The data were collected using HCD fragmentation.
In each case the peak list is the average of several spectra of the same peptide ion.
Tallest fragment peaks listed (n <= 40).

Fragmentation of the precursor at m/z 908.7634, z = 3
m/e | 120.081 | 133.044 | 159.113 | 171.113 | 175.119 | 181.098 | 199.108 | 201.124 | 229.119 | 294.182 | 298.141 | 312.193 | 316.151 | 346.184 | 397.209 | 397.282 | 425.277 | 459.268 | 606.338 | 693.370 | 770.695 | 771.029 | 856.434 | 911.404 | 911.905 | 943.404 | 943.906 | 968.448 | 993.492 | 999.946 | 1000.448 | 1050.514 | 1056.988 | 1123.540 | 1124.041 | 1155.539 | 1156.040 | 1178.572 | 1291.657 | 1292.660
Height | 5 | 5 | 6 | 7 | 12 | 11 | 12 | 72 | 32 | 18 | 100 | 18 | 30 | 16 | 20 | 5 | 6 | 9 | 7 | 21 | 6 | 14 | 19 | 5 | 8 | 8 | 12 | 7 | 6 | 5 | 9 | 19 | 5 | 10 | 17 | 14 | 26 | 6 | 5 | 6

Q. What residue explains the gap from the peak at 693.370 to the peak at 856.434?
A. They sit 163.064 apart, and that matches tyrosine (Y) (residue mass 163.063).

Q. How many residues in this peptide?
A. A total of 24 residues.

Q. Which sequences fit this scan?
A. DISVPTLLC[+57.0215]M[+15.9949]GDDLQGHYSFLGNR
Confidence: 0.99

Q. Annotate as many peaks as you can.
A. 298.141 [b3-H2O], 201.124 [a2], 229.119 [b2], 316.151 [b3], 1156.040 [y20++ isotope], 693.370 [y6], 397.209 [b4-H2O], 1050.514 [y9], 856.434 [y7], 294.182 [PTL-H2O internal], 312.193 [PTL internal], 1124.041 [y20-CH4SO++ isotope], 346.184 [y3], 1155.539 [y20++], 943.906 [y16++ isotope], 199.108 [PT internal], 175.119 [y1], 181.098 [PT-H2O internal], 1123.540 [y20-CH4SO++], 459.268 [y4], 1000.448 [y17++ isotope], 943.404 [y16++], 911.905 [y16-CH4SO++ isotope], 606.338 [y5], 171.113 [LG internal], 993.492 [y8], 425.277 [PTLL internal], 1292.660 [y11 isotope], 1178.572 [y10], 999.946 [y17++], 133.044 [Imm-C(cam)], 120.081 [Imm-F], 1291.657 [y11], 911.404 [y16-CH4SO++]

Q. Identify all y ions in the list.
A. y1, y3, y4, y5, y6, y7, y8, y9, y10, y11, y16, y17 and y20.

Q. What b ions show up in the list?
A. b2 and b3.

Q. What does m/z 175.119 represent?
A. m/z 175.119 corresponds to y1, i.e. the last residue (R), charge 1+.

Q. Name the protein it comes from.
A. Calcium homeostasis modulator protein 4 (CALHM4, Q5JW98), residues 274 to 297.